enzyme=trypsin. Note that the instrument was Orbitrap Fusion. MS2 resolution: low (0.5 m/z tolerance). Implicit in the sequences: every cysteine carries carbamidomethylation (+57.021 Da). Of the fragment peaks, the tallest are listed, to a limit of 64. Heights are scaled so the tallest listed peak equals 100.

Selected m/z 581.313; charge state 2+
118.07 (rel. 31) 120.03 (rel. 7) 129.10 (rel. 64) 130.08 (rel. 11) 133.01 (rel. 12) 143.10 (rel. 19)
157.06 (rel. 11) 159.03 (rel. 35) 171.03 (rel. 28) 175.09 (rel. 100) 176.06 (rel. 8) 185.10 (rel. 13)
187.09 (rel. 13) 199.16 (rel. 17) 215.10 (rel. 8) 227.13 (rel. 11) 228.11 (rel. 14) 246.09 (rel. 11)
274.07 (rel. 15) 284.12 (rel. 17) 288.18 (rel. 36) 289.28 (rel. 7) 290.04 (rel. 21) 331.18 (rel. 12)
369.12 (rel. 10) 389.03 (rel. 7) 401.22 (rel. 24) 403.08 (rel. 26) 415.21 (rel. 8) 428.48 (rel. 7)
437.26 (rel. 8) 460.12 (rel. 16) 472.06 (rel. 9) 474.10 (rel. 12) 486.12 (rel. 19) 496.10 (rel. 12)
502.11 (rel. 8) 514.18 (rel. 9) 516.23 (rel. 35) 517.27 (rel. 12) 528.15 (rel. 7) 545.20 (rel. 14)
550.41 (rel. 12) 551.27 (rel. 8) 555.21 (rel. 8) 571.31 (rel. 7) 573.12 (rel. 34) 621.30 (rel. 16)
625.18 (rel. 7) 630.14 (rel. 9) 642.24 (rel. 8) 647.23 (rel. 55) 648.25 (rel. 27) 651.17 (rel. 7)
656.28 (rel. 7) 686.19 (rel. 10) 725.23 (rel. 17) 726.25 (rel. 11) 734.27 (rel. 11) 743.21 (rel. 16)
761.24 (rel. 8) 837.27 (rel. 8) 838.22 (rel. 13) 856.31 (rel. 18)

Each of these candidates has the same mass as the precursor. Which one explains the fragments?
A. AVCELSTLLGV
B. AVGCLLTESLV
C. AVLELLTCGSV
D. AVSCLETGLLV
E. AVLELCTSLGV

Candidate A, AVCELSTLLGV.

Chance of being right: 99%
Fragment ions: y2 at 175.09, y3 at 288.18, b5 at 573.12, y1 at 118.07, b2 at 171.03, y4 at 401.22, a2 at 143.10, b8-18 at 856.31, b7-18 at 743.21, b4 at 460.12, a5 at 545.20, b3 at 331.18, y2-18 at 157.06, b6-18 at 642.24, b5-18 at 555.21, b7 at 761.24, y6-18 at 571.31